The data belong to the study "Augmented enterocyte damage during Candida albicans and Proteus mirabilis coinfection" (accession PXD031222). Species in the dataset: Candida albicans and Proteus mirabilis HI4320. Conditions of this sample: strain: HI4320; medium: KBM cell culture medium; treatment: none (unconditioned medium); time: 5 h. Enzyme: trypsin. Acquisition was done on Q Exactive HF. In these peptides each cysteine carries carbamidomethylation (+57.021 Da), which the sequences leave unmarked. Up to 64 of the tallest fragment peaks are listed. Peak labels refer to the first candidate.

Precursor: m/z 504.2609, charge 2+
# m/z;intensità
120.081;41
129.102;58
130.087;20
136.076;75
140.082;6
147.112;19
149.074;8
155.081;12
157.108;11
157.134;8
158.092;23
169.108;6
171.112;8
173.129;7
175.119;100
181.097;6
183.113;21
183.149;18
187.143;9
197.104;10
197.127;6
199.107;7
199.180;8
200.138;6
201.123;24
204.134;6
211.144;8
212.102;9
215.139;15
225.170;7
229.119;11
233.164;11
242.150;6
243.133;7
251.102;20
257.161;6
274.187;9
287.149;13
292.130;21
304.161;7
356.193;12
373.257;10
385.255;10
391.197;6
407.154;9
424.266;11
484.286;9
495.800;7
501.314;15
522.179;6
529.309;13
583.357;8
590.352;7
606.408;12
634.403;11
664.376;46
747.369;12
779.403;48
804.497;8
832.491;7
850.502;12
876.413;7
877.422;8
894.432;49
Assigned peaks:
- 175.119: y1
- 274.187: y2
- 373.257: y3
- 501.314: y4
- 664.376: y5
- 779.403: y6
- 894.432: y7
- 229.119: b2
- 157.108: y1-H2O
- 158.092: y1-NH3
- 257.161: y2-NH3
- 484.286: y4-NH3
- 876.413: y7-H2O
- 201.123: a2
- 292.130: YQ internal
- 391.197: YQV internal
- 407.154: DYQ internal
- 522.179: DDYQ internal
- 136.076: imm(Y)
Top candidate: IDDYQVVR
Estimated probability: 99%
Other contenders: none in contention
Calculated monoisotopic mass: 1006.5084 Da | Matched intensity: 48% | Source protein: Phosphoserine phosphatase (serB, B4EWX5) | Precursor neutral mass: 1006.507 Da | Stretches of unproven order: none